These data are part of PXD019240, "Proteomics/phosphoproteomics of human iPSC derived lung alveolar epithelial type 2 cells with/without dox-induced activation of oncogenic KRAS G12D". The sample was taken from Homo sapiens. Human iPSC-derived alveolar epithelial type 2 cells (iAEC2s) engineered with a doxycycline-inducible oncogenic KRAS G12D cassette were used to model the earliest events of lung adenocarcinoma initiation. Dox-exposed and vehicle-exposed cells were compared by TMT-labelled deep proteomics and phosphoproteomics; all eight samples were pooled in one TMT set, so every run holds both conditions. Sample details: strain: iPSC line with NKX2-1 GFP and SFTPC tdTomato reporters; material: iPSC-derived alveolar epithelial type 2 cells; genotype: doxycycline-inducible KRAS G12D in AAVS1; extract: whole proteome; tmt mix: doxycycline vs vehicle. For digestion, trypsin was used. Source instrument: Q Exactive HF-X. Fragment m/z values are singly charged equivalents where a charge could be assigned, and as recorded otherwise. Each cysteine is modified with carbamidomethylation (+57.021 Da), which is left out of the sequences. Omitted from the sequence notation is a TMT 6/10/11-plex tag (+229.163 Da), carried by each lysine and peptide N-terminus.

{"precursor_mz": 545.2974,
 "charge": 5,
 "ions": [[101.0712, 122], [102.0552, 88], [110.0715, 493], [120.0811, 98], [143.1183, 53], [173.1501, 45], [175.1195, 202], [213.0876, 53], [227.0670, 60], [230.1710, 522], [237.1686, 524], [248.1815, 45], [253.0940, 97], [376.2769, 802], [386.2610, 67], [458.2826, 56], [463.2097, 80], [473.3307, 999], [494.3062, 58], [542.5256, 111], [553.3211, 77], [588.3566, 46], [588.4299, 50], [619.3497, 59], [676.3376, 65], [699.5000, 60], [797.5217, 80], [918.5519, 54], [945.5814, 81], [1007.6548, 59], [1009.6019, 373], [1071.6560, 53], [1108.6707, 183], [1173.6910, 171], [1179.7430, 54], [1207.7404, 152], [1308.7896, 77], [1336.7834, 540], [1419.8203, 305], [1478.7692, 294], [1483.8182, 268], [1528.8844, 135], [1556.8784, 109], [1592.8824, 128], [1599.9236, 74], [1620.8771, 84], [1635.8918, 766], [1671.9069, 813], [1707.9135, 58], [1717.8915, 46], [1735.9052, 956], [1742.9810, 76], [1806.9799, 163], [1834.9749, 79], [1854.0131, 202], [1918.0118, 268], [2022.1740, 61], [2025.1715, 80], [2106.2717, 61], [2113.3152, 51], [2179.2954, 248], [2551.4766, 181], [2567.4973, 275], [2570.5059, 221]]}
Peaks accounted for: 101.07: imm Q; 102.06: imm E; 110.07: imm H; 213.09: internal-PD; 230.17: cleaved tag; 237.17: y2(2+); 253.09: internal-HD; 376.28: y1; 473.33: y2; 588.36: y3; 797.52: b5; 1009.60: b7; 1108.67: b8; 1179.74: a9; 1207.74: b9; 1308.79: a10; 1336.78: b10; 1419.82: b11-64; 1483.82: b11; 1556.88: b12-64; 1592.88: a12; 1620.88: b12; 1671.91: b13-64; 1707.91: a13; 1717.89: b13-18; 1735.91: b13; 1806.98: a14; 1834.97: b14; 1918.01: b15-18
Best hit: QLVARPDVVEM(ox)HDVTAQDPK (confidence 0.99)
Modifications: oxidation on M11; Chemical formula: C112[13C]8H198N30[15N]2O37S; Theoretical neutral mass: 2721.4525 Da; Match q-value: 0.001; Residues the ladder does not order: Q1-R5, P6-D7, T15-Q17